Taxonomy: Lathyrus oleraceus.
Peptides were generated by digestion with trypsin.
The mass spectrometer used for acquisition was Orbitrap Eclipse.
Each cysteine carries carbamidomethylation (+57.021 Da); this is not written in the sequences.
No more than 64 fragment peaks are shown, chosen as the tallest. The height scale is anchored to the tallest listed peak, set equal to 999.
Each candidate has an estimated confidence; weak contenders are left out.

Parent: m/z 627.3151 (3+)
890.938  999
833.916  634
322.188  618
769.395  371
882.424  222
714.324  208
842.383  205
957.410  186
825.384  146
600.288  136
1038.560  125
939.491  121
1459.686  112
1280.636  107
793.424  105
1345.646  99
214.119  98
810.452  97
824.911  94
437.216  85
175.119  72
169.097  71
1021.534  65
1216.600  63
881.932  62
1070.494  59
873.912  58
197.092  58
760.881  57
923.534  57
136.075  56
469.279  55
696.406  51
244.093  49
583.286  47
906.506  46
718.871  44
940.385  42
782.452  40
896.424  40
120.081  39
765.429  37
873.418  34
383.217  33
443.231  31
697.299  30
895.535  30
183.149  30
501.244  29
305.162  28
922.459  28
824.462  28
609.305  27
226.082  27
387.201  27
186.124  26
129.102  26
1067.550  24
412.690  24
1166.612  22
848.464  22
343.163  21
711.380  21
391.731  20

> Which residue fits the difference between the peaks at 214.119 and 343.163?
Subtraction gives 129.044, which matches the residue mass of glutamate (E) (129.043).

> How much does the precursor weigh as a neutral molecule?
Applying (m/z − 1.00728) × 3 yields 1878.923 Da.

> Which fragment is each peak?
mz,ion
175.119,y1+ +R
322.188,y2+ +F
437.216,y3+ +D
714.324,y5+ +NY
842.383,y6+ +Q
957.410,y7+ +D
1070.494,y8+ +L
718.871,y11++ +RPI
769.395,y12++ +T
833.916,y13++ +E
890.938,y14++ +N
214.119,b2+ +VN
343.163,b3+ +E
810.452,b7+
923.534,b8+ +L
1038.560,b9+ +D
1166.612,b10+ +Q
305.162,y2-NH3+
697.299,y5-NH3+
412.690,y6-H2O++
940.385,y7-NH3+
760.881,y12-NH3++
824.911,y13-H2O++
881.932,y14-H2O++
882.424,y14-NH3++
197.092,b2-NH3+
583.286,b5-NH3+
793.424,b7-NH3+
906.506,b8-NH3+
1021.534,b9-NH3+
186.124,a2+
782.452,a7+
895.535,a8+
226.082,int. NE-H2O
244.093,int. NE
387.201,int. ETR
501.244,int. NETR
120.081,F immonium
136.075,Y immonium

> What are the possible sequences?
VNETRPILDQNYDFR
Confidence: 0.99
Close rivals: none

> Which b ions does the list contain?
b2, b3, b7, b8, b9 and b10.